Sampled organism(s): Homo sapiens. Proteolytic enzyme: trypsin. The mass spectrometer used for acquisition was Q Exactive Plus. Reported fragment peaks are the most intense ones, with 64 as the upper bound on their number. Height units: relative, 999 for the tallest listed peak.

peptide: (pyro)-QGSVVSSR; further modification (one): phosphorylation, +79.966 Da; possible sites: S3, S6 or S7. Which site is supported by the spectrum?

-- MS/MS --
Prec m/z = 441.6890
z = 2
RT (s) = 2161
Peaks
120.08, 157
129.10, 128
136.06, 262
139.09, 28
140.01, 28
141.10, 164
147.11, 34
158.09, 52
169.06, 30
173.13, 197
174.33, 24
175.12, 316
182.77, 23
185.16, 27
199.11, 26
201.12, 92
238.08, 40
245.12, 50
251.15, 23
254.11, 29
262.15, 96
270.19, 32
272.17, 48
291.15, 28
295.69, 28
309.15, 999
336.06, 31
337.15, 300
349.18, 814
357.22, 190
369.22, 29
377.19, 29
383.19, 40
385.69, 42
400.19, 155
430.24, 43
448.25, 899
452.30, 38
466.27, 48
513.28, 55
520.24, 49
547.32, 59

So it is S3: (pyro)-QGS(ph)VVSSR. The ion evidence from y3 at 349.18, y4 at 448.25 and y5 at 547.32 matches a modified S3 and not a modification on S6. The ions y2 at 262.15, y3 at 349.18 and y4 at 448.25 fit S3 and not S7.

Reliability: confident
Interpreted peaks: 158.09 y1-NH3; 169.06 b2; 175.12 y1; 238.08 b3-H3PO4; 245.12 y2-NH3; 262.15 y2; 336.06 b3; 337.15 b4-H3PO4; 349.18 y3; 430.24 y4-H2O; 448.25 y4; 547.32 y5